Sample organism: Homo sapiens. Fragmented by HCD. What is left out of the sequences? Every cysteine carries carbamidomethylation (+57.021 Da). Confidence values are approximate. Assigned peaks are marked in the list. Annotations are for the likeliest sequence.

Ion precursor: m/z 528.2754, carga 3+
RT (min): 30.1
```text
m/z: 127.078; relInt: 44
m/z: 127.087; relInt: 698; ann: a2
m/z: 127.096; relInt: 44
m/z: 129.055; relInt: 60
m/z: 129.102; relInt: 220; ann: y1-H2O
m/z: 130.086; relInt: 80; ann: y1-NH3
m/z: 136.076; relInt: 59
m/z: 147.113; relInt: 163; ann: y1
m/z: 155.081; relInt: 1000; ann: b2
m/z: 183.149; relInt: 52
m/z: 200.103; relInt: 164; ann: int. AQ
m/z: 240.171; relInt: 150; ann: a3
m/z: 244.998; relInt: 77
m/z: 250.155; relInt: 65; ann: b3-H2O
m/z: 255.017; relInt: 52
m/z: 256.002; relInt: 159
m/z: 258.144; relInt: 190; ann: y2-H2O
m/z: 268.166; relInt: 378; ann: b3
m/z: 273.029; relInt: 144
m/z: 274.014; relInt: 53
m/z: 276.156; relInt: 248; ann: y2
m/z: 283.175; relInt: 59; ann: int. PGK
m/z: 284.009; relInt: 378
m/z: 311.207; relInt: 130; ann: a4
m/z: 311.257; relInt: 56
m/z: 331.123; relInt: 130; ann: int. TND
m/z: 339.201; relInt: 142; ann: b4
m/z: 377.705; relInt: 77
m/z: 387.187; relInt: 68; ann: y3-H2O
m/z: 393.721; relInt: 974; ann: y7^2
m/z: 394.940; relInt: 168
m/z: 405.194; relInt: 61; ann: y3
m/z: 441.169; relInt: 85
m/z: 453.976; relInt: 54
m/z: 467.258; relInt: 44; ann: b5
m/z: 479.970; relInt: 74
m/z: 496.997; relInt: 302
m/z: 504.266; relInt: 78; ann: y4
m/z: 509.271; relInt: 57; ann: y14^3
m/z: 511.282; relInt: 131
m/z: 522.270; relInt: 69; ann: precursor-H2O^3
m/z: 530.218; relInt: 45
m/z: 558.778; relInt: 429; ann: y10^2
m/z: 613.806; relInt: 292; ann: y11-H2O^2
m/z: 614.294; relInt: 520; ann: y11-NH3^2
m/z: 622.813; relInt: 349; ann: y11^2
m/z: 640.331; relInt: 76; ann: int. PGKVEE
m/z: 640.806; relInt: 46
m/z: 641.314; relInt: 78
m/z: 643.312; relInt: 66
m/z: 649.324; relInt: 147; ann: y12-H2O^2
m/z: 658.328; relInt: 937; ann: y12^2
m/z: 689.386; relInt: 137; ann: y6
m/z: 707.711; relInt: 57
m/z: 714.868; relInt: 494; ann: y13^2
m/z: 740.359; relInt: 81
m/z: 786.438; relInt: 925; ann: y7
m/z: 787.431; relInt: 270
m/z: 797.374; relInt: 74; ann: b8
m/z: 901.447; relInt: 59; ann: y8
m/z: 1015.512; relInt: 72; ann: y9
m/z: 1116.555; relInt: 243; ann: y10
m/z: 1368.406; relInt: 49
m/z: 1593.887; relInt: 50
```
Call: GPLAQTNDPGKVEEK (99%)
Mods: none
Molecular formula: C67H111N19O25
Calculated monoisotopic mass: 1581.7999 Da
Cleavages seen: 13 of 14
From protein: Leucine-rich repeat and transmembrane domain-containing protein 1 (LRTM1, Q9HBL6)
Protein positions: 323-337
Taxon: Homo sapiens
Observed mass: 1581.804 Da
Order taken from the database: G10-K11